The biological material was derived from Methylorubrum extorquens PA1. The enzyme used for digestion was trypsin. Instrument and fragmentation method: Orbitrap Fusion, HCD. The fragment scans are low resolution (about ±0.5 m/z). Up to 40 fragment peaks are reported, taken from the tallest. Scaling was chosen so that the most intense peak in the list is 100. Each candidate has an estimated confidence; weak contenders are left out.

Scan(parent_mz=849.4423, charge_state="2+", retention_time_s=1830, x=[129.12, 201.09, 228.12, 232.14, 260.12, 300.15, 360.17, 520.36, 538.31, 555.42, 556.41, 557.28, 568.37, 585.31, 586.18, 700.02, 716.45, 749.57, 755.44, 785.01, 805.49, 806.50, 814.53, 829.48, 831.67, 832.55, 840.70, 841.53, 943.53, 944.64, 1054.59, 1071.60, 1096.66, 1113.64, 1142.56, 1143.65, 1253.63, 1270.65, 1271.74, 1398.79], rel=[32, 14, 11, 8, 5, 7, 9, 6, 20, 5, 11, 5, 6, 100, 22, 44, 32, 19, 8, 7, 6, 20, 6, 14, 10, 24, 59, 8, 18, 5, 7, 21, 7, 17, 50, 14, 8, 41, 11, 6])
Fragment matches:
232.14  y2 +GR
360.17  y3 +Q
585.31  y5 +PQ
716.45  y6 +M
829.48  y7 +L
943.53  y8 +N
1071.60  y9 +Q
1142.56  y10 +A
1270.65  y11 +Q
1398.79  y12 +K
700.02  y12++
749.57  y13++ +V
785.01  y14++ +A
201.09  b2 +EA
300.15  b3 +V
556.41  b5 +KQ
755.44  b7 +AQ
1113.64  b10 +NLM
568.37  y5-NH3
1054.59  y9-NH3
1253.63  y11-NH3
538.31  b5-H2O
1096.66  b10-NH3
840.70  p-H2O++
557.28  b5 M+1
586.18  y5 M+1
944.64  y8 M+1
1143.65  y10 M+1
1271.74  y11 M+1
Peptide call: EAVKQAQNLMPQQGR [0.99]
Modifications: none; Formula: C70H120N24O23S; Calculated mass: 1696.8679 Da; Precursor mass error: +1.3 ppm; Intensity explained: 82%; Backbone bonds with an ion: 12 of 14